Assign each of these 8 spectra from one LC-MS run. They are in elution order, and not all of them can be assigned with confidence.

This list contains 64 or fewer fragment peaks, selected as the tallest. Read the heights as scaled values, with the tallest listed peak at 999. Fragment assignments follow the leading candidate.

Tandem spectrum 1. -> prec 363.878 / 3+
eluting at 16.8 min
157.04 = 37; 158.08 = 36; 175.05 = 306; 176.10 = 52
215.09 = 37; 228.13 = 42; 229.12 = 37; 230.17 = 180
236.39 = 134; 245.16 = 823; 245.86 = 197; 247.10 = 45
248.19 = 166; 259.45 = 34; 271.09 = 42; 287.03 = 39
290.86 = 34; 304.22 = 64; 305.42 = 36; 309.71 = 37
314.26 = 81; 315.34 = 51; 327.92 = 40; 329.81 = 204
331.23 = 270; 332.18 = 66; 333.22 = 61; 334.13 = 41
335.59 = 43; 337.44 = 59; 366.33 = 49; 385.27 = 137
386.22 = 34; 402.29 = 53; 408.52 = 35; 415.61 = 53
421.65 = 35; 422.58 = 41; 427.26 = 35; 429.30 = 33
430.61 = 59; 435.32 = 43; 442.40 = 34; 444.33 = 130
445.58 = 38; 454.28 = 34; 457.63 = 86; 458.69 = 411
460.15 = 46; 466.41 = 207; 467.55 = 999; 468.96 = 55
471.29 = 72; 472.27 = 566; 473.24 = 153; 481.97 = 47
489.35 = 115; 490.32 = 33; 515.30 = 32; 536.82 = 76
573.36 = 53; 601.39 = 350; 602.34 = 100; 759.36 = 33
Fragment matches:
| m/z | ion |
|---|---|
| 175.05 | y(1) |
| 331.23 | y(2) |
| 402.29 | y(3) |
| 489.35 | y(4) |
| 245.16 | y(4)++ |
| 309.71 | y(5)++ |
| 366.33 | y(6)++ |
| 472.27 | b(2) |
| 601.39 | b(3) |
| 759.36 | b(5) |
| 458.69 | b(6)++ |
| 314.26 | y(2)-NH3 |
| 385.27 | y(3)-NH3 |
| 454.28 | b(2)-H2O |
| 444.33 | a(2) |
| 573.36 | a(3) |
| 386.22 | y(3)-NH3 isotope |
| 473.24 | b(2) isotope |
| 490.32 | y(4) isotope |
| 602.34 | b(3) isotope |
Putative IDs:
* [TMT6plex]-ELESARR: 95%

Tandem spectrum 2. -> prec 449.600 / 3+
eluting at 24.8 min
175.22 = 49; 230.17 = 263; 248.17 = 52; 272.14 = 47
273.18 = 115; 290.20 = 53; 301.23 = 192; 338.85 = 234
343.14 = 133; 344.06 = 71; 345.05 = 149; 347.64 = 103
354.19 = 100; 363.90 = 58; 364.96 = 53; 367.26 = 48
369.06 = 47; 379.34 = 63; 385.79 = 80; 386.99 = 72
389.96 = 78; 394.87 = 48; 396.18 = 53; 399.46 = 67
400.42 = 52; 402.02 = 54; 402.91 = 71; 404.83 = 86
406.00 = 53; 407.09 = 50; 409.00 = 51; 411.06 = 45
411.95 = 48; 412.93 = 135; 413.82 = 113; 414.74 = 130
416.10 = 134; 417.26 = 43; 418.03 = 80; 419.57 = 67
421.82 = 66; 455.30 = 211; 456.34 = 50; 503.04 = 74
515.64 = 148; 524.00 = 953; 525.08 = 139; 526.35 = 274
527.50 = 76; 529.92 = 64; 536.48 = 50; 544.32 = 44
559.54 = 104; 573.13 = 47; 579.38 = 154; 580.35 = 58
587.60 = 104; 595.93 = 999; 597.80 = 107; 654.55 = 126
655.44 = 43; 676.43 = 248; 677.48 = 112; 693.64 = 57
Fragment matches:
| m/z | ion |
|---|---|
| 175.22 | y(1) |
| 272.14 | y(2) |
| 343.14 | y(3) |
| 347.64 | y(6)++ |
| 524.00 | y(10)++ |
| 301.23 | b(1) |
| 455.30 | b(3) |
| 526.35 | b(4) |
| 654.55 | b(5) |
| 273.18 | a(1) |
| 456.34 | b(3) isotope |
| 527.50 | b(4) isotope |
| 655.44 | b(5) isotope |
Putative IDs:
* [TMT6plex]-APGAQPPRAPR: 90%

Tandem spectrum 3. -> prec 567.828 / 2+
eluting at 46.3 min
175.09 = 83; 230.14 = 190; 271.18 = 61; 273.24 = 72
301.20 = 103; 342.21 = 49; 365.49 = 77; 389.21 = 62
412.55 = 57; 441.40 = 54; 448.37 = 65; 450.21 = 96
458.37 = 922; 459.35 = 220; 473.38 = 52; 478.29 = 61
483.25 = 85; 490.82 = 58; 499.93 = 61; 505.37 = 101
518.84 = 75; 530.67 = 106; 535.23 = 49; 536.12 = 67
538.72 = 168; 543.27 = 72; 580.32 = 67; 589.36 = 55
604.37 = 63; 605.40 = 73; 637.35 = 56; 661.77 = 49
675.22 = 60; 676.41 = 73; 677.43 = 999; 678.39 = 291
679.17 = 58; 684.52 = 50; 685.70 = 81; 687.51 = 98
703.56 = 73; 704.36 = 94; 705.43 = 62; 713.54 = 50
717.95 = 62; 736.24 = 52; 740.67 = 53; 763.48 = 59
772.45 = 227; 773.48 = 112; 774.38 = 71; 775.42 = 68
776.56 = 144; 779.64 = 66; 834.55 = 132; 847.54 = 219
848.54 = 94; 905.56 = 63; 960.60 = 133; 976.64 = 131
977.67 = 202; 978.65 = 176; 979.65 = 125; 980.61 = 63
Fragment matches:
| m/z | ion |
|---|---|
| 175.09 | y(1) |
| 458.37 | y(4) |
| 687.51 | y(7) |
| 834.55 | y(8) |
| 301.20 | b(1) |
| 448.37 | b(2) |
| 505.37 | b(3) |
| 677.43 | b(5) |
| 776.56 | b(6) |
| 847.54 | b(7) |
| 960.60 | b(8) |
| 271.18 | y(2)-NH3 |
| 342.21 | y(3)-NH3 |
| 441.40 | y(4)-NH3 |
| 273.24 | a(1) |
| 459.35 | y(4) isotope |
| 678.39 | b(5) isotope |
| 848.54 | b(7) isotope |
Putative IDs:
* [TMT6plex]-AFGGDVALR: 90%

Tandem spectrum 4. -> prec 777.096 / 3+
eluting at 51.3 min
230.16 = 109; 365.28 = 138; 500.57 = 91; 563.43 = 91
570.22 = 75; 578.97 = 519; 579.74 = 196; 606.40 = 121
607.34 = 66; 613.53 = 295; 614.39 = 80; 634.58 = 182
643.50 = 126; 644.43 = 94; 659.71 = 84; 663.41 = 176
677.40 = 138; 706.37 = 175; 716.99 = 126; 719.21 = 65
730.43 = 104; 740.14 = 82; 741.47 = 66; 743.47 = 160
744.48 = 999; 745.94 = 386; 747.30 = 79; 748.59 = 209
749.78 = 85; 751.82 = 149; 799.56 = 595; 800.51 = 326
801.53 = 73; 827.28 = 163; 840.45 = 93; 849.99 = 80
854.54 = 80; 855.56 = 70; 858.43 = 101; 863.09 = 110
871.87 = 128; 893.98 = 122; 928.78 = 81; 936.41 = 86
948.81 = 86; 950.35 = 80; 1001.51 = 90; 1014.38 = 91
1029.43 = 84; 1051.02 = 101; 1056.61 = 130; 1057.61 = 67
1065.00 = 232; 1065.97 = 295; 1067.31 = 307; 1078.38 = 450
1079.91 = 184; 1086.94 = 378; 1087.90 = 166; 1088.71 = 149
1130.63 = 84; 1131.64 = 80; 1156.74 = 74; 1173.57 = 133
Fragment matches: none
Putative IDs: no peptide assigned

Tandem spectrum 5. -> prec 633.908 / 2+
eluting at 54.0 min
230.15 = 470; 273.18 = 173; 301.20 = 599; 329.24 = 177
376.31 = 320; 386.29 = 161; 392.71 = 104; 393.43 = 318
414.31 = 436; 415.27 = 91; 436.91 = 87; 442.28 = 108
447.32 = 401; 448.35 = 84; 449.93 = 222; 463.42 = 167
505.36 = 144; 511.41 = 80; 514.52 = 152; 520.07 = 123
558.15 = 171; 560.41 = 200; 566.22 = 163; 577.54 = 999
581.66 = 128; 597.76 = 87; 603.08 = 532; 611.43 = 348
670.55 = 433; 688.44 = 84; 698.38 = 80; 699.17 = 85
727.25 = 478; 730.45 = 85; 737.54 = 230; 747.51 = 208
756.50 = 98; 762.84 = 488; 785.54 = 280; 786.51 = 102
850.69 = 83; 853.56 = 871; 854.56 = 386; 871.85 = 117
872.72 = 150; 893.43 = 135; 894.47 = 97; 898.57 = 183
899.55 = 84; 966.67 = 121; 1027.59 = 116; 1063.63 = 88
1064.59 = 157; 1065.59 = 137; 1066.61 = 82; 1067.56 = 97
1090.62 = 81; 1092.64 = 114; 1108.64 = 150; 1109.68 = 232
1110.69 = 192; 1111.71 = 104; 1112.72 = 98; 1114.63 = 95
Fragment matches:
| m/z | ion |
|---|---|
| 756.50 | y(6) |
| 853.56 | y(7) |
| 966.67 | y(8) |
| 301.20 | b(1) |
| 414.31 | b(2) |
| 511.41 | b(3) |
| 737.54 | b(5) |
| 850.69 | b(6) |
| 1092.64 | b(8) |
| 273.18 | a(1) |
| 386.29 | a(2) |
| 415.27 | b(2) isotope |
| 854.56 | y(7) isotope |
Putative IDs:
* [TMT6plex]-AIPIILQNR: 75%

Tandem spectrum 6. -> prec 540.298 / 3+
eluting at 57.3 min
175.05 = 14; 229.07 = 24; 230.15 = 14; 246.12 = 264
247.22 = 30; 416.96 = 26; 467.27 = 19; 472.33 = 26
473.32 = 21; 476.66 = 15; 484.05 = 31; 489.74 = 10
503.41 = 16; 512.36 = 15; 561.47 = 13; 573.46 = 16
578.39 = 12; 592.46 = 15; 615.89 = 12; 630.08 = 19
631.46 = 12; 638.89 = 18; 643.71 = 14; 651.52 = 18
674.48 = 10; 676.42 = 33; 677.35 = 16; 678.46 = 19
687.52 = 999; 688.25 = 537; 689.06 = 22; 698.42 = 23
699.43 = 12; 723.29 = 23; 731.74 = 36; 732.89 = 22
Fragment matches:
| m/z | ion |
|---|---|
| 246.12 | y(2) |
| 472.33 | y(8)++ |
| 676.42 | b(4) |
| 416.96 | b(5)++ |
| 687.52 | b(10)++ |
| 229.07 | y(2)-NH3 |
| 677.35 | b(4) isotope |
Putative IDs:
* [TMT6plex]-SIMDRLEALDAR: 95%

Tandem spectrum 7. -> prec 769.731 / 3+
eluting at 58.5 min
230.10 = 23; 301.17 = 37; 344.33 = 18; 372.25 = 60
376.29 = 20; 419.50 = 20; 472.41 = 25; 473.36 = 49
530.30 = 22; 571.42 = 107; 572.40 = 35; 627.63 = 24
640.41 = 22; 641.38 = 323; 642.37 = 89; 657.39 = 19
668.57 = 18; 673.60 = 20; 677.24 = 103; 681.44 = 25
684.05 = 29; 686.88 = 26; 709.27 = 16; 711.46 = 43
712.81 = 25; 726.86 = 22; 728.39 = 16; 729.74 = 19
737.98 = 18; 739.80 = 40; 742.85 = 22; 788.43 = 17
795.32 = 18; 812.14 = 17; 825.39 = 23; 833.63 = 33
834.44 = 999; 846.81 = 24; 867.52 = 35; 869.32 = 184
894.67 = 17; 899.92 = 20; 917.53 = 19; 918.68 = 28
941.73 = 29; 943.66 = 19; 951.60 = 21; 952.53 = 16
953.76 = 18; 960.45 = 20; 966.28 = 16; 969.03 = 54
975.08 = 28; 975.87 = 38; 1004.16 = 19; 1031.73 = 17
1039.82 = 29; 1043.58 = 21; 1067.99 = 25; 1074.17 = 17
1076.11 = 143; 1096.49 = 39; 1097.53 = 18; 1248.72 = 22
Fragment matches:
| m/z | ion |
|---|---|
| 472.41 | y(4) |
| 571.42 | y(5) |
| 1248.72 | y(11) |
| 301.17 | b(1) |
| 372.25 | b(2) |
| 641.38 | b(5) |
| 530.30 | b(8)++ |
| 684.05 | b(10)++ |
| 869.32 | b(14)++ |
| 918.68 | b(15)++ |
| 975.08 | b(16)++ |
| 867.52 | y(8)-NH3 |
| 572.40 | y(5) isotope |
| 642.37 | b(5) isotope |
Putative IDs:
* [TMT6plex]-AAPGDFRDFC[Carbamidomethyl]GPTDVLLAR: 98%

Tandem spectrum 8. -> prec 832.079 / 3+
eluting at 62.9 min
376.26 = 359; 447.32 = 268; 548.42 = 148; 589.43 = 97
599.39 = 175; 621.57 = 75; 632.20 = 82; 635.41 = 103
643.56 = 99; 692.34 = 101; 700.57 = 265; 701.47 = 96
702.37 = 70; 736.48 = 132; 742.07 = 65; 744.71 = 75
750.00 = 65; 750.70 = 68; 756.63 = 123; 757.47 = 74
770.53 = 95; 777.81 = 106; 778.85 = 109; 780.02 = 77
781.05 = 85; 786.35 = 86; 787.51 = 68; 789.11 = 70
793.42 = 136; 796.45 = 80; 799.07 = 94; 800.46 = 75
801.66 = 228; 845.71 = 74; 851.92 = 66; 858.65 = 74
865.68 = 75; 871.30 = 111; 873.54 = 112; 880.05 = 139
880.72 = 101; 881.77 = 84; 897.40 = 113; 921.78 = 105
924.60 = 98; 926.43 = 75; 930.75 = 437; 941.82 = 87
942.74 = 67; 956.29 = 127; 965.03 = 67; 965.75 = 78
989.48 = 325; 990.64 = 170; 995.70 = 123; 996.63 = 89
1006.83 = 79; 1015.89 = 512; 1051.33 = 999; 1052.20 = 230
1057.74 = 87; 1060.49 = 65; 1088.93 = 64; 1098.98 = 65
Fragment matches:
| m/z | ion |
|---|---|
| 376.26 | y(1) |
| 447.32 | y(2) |
| 548.42 | y(3) |
| 635.41 | y(4) |
| 736.48 | y(5) |
| 926.43 | y(14)++ |
| 989.48 | b(6) |
| 880.05 | b(12)++ |
| 930.75 | b(13)++ |
| 692.34 | b(9)-H2O++ |
| 750.00 | b(10)-H2O++ |
| 965.03 | b(14)-H2O++ |
| 1051.33 | y(16)++ or b(16)-H2O++ |
| 990.64 | b(6) isotope |
Putative IDs:
* [TMT6plex]-YSYTNMPWEDLETSTAK[TMT6plex]: 99%

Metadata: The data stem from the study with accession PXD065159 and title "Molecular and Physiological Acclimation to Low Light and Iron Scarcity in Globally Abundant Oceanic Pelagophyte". The origin of the sample is Pelagomonas calceolata. Conditions of this sample: strain: CCMP1756; material: cells; medium: Aquil synthetic seawater; mixed conditions: iron replete, deplete and resupply at high and low light, day and night, plus pooled reference; fraction: 9. Proteins were digested with trypsin. Instrument used: LTQ Orbitrap Velos. Fragmentation used: CID. The fragment scans are low resolution (about ±0.5 m/z).